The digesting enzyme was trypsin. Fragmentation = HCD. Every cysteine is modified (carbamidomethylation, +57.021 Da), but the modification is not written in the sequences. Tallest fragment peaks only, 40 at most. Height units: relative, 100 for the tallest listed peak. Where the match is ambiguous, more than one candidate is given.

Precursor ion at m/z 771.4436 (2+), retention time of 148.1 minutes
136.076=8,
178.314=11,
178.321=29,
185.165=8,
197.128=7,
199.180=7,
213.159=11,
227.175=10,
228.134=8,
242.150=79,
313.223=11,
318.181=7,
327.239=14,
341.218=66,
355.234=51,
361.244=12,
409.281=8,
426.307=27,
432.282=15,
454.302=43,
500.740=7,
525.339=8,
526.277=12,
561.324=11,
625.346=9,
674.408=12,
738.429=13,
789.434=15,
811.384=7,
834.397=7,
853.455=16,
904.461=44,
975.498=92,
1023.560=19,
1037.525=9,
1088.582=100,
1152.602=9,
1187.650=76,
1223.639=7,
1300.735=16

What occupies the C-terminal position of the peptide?
The residue is lysine (K).

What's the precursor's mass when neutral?
The value is 1540.873 Da, the product of (m/z − 1.00728) and 2.

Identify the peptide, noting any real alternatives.
  GAIIVLADDIEATLK - very high, 99%

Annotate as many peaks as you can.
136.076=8 n/a,
178.314=11 n/a,
178.321=29 n/a,
185.165=8 IV-CO internal,
197.128=7 n/a,
199.180=7 II-CO internal,
213.159=11 IV internal,
227.175=10 II internal,
228.134=8 n/a,
242.150=79 b3,
313.223=11 n/a,
318.181=7 n/a,
327.239=14 a4,
341.218=66 n/a,
355.234=51 b4,
361.244=12 y3,
409.281=8 n/a,
426.307=27 a5,
432.282=15 y4,
454.302=43 b5,
500.740=7 n/a,
525.339=8 n/a,
526.277=12 n/a,
561.324=11 y5,
625.346=9 n/a,
674.408=12 y6,
738.429=13 n/a,
789.434=15 y7,
811.384=7 n/a,
834.397=7 n/a,
853.455=16 n/a,
904.461=44 y8,
975.498=92 y9,
1023.560=19 n/a,
1037.525=9 n/a,
1088.582=100 y10,
1152.602=9 n/a,
1187.650=76 y11,
1223.639=7 n/a,
1300.735=16 y12

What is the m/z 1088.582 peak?
m/z 1088.582 is y10: the last 10 residues (LADDIEATLK), charge 1+.

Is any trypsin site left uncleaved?
None were missed.

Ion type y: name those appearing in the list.
y3, y4, y5, y6, y7, y8, y9, y10, y11 and y12.